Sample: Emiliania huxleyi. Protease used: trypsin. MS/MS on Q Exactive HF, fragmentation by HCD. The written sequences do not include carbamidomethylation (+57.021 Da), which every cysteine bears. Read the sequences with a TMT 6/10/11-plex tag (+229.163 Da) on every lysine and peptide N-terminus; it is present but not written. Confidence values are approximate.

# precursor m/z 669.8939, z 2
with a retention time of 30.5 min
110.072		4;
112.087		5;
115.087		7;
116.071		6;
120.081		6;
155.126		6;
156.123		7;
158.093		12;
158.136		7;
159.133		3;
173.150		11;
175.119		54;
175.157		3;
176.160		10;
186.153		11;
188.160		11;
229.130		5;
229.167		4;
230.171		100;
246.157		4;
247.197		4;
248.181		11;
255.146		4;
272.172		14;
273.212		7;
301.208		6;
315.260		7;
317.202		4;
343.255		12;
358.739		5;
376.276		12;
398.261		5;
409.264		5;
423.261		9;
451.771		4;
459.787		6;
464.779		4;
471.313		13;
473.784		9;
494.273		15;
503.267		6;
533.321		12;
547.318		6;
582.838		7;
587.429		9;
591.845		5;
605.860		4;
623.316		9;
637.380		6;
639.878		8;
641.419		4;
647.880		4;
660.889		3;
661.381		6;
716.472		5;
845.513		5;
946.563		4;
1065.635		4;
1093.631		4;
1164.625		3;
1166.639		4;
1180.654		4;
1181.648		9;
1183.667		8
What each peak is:
- y1 +R, 175.119
- y2 +A, 246.157
- y4 +TF, 494.273
- y5 +E, 623.316
- b1 +K, 587.429
- b2 +E, 716.472
- b3 +E, 845.513
- b4 +T, 946.563
- b4^2, 473.784
- b5 +F, 1093.631
- b5^2, 547.318
- b6^2 +A, 582.838
- y1-NH3, 158.093
- y2-NH3, 229.130
- b4-H2O^2, 464.779
- a5, 1065.635
- precursor-H2O^2, 660.889
- precursor-NH3^2, 661.381
- Imm-R-NH3, 112.087
- Imm-F, 120.081
- cleaved tag, 230.171
Interpretation: KEETFAR
Reliability: secure
Close rivals: nothing close
Elemental formula: C54[13C]8H101N13[15N]2O17 | Precursor mass error: +1.8 ppm | Explained intensity: 48% | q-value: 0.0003 | Measured neutral mass: 1337.773 Da | Order not shown by the fragments: none